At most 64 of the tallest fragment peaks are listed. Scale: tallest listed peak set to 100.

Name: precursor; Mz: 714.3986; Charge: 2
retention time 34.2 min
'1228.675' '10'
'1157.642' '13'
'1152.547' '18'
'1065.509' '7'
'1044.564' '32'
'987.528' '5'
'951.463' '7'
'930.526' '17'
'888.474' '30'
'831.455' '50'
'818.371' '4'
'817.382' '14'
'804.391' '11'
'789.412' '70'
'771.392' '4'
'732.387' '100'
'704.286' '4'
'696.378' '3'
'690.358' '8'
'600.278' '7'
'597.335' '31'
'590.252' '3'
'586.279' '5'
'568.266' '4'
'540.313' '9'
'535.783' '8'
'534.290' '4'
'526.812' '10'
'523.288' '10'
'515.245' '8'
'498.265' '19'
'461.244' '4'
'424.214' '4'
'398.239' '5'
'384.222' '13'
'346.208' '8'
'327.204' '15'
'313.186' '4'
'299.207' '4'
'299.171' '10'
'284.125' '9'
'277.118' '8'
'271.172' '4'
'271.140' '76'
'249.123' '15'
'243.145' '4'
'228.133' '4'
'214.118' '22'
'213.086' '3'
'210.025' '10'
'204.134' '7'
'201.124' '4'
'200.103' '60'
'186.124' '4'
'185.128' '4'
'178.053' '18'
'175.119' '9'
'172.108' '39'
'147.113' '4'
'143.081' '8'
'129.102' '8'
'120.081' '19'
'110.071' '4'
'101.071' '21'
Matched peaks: y1 +K at 147.113 | y4 +GAA at 346.208 | y6 +ST at 534.290 | y8 +PT at 732.387 | y9 +V at 831.455 | y10 +V at 930.526 | y11 +N at 1044.564 | y12 +L at 1157.642 | y13 +A at 1228.675 | b2 +(cam)-AA at 200.103 | b3 +A at 271.140 | b4 +L at 384.222 | b5 +N at 498.265 | b6 +V at 597.335 | y1-H2O at 129.102 | y2-NH3 at 201.124 | a1 at 101.071 | a2 at 172.108 | a3 at 243.145 | int(AA) at 143.081 | int(AL) at 185.128 | int(NV-CO) at 186.124 | int(NV) at 214.118 | int(LN) at 228.133 | int(ALN) at 299.171 | int(NVV) at 313.186 | int(LNV) at 327.204 | int(ALNV) at 398.239 | int(PTSTGA) at 515.245
Proposed peptide: (cam)-AAALNVVPTSTGAAK - moderate
Observed mass: 1426.783 Da

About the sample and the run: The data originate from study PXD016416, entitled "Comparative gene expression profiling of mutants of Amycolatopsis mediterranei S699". This sample is of Amycolatopsis mediterranei S699 origin. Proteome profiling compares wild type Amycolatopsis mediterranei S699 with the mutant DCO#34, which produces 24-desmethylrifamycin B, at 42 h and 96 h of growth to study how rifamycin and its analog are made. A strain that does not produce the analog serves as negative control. Recorded for this sample: material: cells. Peptides were generated by digestion with trypsin. Run on Q Exactive.